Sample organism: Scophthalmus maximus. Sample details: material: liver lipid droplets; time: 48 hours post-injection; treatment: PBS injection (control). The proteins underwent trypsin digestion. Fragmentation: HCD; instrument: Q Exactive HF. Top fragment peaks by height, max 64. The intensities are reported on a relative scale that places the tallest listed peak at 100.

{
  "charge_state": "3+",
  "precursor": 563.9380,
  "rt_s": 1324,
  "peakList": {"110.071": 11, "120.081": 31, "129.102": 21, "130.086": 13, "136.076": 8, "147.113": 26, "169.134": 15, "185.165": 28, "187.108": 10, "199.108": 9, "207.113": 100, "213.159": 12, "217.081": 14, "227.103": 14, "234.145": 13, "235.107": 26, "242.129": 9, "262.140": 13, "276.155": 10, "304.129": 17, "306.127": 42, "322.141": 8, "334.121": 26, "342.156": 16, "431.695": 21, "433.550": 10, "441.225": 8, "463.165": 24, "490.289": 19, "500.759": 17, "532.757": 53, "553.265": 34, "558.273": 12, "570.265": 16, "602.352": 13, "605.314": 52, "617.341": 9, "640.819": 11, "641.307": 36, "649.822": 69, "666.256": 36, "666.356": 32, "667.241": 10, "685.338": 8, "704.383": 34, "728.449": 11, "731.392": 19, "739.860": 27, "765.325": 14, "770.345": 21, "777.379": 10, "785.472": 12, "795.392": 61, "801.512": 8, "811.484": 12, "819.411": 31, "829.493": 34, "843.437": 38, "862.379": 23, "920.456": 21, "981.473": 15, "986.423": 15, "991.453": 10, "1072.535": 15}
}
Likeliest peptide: FGHVEAETDVDTLEK
Confidence in the match: 0.99
Competing matches: none close
Calculated mass: 1688.7893 Da
Share of listed intensity explained: 27%
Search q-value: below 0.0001
Observed mass: 1688.792 Da
Residues whose order the peaks leave open: F1-H3, T12-L13
Fragment matches: 147.113 y1 +K, 276.155 y2 +E, 490.289 y4 +TL, 605.314 y5 +D, 704.383 y6 +V, 819.411 y7 +D, 920.456 y8 +T, 342.156 b3 +FGH, 441.225 b4 +V, 570.265 b5 +E, 641.307 b6 +A, 770.345 b7 +E, 986.423 b9 +TD, 129.102 y1-H2O, 130.086 y1-NH3, 110.071 imm. H, 120.081 imm. F
Probably mixed in: LVVRPYTPVSSDDDK [z=3] - 213.159 b2, 262.140 y2, 666.256 y6, 728.449 b6, 765.325 y7, 829.493 b7, 862.379 y8